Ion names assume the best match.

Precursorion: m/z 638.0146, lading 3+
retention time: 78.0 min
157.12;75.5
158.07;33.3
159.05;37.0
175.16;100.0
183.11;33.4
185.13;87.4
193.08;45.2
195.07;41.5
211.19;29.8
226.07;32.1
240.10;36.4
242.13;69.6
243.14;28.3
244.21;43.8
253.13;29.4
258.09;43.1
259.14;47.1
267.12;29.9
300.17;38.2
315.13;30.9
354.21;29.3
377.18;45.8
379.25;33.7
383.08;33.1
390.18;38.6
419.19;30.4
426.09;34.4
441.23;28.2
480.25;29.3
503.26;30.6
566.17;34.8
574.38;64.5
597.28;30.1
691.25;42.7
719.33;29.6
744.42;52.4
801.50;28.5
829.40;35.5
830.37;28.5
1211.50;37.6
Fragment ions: a2 157.12 | b2 185.13 | b3 242.13 | b5^2 267.12 | y3 390.18 | y8^2 or b13-H2O^3 441.23 | y4 503.26 | y5 574.38 | y11^2 597.28 | b7 719.33 | y7 744.42
Plausible peptides: {"LAGYKDALAQHGIALNEK": "secure, 99%"}
Mods: none
Formula: C85H138N24O26
Precursor mass error: +0.3 ppm
Intensity explained: 33%
Backbone bonds with an ion: 8 of 17
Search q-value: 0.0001
From protein: HTH-type transcriptional regulator AscG (ascG, P24242)
Location: 198-215
Measured neutral mass: 1911.022 Da
Stretches of unproven order: L1-A2, Y4-K5, D6-A7, L8-H11, G12-I13, N16-K18

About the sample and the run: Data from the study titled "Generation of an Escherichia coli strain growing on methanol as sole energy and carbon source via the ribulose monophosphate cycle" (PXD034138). Species of origin: Escherichia coli. Recorded for this sample: material: cells. The proteins had been digested by trypsin. Measured on Orbitrap Fusion Lumos. MS2 resolution: low (0.5 m/z tolerance).